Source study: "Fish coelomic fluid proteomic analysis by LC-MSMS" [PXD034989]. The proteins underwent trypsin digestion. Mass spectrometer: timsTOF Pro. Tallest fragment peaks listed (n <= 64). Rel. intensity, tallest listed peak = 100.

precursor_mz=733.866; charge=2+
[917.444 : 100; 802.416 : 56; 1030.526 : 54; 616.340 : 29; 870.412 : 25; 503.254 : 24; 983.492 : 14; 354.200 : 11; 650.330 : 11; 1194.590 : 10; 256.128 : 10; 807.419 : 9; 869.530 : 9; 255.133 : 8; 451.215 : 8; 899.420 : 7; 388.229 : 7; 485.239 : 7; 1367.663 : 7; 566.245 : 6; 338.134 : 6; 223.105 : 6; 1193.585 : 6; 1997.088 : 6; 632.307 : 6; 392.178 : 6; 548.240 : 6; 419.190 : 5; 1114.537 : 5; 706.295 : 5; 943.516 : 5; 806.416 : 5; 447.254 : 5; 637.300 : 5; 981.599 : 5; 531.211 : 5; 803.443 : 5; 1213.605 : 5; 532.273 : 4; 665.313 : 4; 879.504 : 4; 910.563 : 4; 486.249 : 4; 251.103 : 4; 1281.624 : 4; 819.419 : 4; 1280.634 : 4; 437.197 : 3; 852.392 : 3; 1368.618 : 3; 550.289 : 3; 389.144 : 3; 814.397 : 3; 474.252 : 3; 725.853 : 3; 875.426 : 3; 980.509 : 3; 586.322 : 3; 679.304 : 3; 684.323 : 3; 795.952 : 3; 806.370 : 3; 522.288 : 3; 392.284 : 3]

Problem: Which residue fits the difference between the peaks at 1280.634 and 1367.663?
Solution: The distance between the peaks is 87.029, which fits the residue mass of serine (S), 87.032.

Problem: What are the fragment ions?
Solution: 223.105 (int(SY-CO)), 251.103 (int(SY)), 256.128 (b3-H2O), 338.134 (int(SSY)), 388.229 (y3), 392.178 (int(YLD)), 419.190 (b4-H2O), 437.197 (b4), 451.215 (int(SSYL)), 485.239 (y4-H2O), 503.254 (y4), 522.288 (a5), 532.273 (b5-H2O), 550.289 (b5), 616.340 (y5), 632.307 (y10-NH3 2+), 665.313 (b6), 684.323 (y11 2+), 802.416 (y6), 899.420 (y7-H2O), 917.444 (y7), 1030.526 (y8), 1193.585 (y9), 1280.634 (y10), 1367.663 (y11)

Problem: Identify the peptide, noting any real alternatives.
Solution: VSSYLDWIDNVR
Reliability: 0.99

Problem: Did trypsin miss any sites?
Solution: The peptide contains none.

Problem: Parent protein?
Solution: Vitamin K-dependent protein C (A0A8C1RX16, Cyprinus carpio), residues 417 to 428 (other genes whose proteins hold it: 2).

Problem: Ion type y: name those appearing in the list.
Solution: y3, y4, y5, y6, y7, y8, y9, y10 and y11.